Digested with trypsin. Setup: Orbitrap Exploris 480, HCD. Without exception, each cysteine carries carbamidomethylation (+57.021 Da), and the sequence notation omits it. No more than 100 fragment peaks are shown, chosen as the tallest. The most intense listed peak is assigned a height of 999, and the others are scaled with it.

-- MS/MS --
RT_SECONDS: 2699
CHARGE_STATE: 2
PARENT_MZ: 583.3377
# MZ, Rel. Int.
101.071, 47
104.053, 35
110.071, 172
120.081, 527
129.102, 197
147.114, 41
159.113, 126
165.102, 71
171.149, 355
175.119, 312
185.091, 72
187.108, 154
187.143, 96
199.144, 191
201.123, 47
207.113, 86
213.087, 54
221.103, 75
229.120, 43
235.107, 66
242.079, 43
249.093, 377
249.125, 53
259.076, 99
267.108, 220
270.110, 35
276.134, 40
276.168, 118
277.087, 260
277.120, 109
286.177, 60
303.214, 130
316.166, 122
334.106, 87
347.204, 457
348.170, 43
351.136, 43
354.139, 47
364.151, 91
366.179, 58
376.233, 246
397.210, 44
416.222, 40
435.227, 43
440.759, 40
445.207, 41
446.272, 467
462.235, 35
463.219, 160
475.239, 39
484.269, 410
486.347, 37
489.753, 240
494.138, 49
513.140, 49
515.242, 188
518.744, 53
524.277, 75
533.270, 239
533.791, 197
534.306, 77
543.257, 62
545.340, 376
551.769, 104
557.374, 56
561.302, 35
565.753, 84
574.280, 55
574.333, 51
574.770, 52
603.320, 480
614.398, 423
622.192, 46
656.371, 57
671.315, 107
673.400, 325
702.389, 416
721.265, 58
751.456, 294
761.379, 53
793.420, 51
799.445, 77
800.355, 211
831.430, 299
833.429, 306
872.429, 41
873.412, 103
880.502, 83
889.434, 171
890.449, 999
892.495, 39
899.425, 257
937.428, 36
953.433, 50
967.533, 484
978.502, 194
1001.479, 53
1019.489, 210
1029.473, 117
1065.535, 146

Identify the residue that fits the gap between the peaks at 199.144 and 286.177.
It works out to 87.033, which fits serine (S) (residue mass 87.032).

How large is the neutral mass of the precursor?
Taking the proton mass 1.00728 off the m/z and then multiplying by 2 gives 1164.661 Da.

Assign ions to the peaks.
175.119	y1 +R
557.374	y5
614.398	y6 +G
751.456	y7 +H
376.233	y7^2
880.502	y8 +E
440.759	y8^2
967.533	y9 +S
484.269	y9^2
199.144	b2 +VV
286.177	b3 +S
793.420	b8
397.210	b8^2
892.495	b9 +V
171.149	a2
574.333	parent-18^2
354.139	int. SEH
110.071	immonium H

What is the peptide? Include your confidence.
VVSEHGALVVR
How sure: 99%
Alternative assignments: none close
Likely interfering peptide: M[+15.9949]EGCQVVATR, charge 2, m/z 583.77; its peaks: y2 276.168, b2 277.087, b3 334.106, y3 347.204, y4 446.272, b4 494.138, y5 545.340, b5 622.192, y6 673.400, b6 721.265, y7 833.429, y8 890.449, y9 1019.489